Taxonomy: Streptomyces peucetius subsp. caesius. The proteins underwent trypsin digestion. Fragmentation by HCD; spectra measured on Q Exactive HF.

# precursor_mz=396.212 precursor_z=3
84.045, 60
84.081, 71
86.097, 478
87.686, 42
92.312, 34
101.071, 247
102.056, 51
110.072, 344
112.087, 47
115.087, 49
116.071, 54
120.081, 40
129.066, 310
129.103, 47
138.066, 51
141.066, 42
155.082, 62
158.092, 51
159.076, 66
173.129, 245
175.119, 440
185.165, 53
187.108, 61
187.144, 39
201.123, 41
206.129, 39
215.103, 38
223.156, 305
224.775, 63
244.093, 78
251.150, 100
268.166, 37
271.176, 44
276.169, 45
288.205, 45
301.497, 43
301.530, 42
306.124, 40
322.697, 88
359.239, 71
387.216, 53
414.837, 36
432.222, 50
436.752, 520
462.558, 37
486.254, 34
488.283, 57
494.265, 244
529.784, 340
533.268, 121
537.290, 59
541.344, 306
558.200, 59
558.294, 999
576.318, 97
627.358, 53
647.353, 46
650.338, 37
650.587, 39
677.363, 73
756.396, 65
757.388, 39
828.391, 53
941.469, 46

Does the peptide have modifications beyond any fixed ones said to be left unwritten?
None.

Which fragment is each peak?
y1 (175.12) | y2 (288.21) | y3 (359.24) | y4 (488.28) | y5 2+ (322.70) | y6 2+ (387.22) | y7 2+ (436.75) | y8 2+ (494.27) | y9 2+ (529.78) | y10 2+ (558.29) | b2 (129.07) | b8 (828.39) | y1-NH3 (158.09) | y2-NH3 (271.18) | y5-NH3 (627.36) | y6-NH3 (756.40) | a2 (101.07) | int DV-CO (187.11) | int DV (215.10) | int GAD (244.09) | imm(E-H2O) (84.05) | imm(L/I) (86.10) | imm(E) (102.06) | imm(R-NH3) (112.09)

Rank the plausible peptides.
* AGADVEREALR (secure)

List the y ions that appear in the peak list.
y1, y2, y3, y4, y5, y6, y7, y8, y9 and y10.

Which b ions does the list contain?
b2 and b8.

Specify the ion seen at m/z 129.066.
The peak at m/z 129.066 is assigned to b2, which represents the first 2 residues (AG), charge 1+.

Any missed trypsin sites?
The peptide has 1, after R7.